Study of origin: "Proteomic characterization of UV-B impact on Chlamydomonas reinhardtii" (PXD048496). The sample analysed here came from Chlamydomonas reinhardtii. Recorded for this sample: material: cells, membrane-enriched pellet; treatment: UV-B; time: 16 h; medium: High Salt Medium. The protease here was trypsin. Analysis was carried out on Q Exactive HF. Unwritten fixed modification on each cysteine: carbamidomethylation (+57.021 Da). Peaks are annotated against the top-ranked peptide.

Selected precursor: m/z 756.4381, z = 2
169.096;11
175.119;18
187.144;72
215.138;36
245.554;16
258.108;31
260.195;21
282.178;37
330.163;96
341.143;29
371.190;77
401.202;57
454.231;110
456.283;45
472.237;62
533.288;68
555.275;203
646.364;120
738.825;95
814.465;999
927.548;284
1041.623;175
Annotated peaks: {"260.195": "y2", "533.288": "y5", "814.465": "y8", "927.548": "y9", "215.138": "b2", "330.163": "b3", "401.202": "b4", "472.237": "b5", "454.231": "b5-H2O", "187.144": "a2", "169.096": "internal PA", "258.108": "internal DAA", "282.178": "internal LPA", "371.190": "internal LDAA", "555.275": "internal PALSAD"}
Match: TLDAALLPALSADLK - 99%
Modifications: none
Elemental formula: C68H118N16O22
Theoretical neutral mass: 1510.8607 Da
Mass error: +0.7 ppm
Intensity explained: 81%
Bond coverage: 8 of 14
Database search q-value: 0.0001
Source protein: Uncharacterized protein (CHLRE_01g011000v5, A8HP90)
Residues: 189-203
Taxon: Chlamydomonas reinhardtii
Precursor neutral mass: 1510.862 Da
Residues the ladder does not order: T1-L2, P8-L10, S11-D13, L14-K15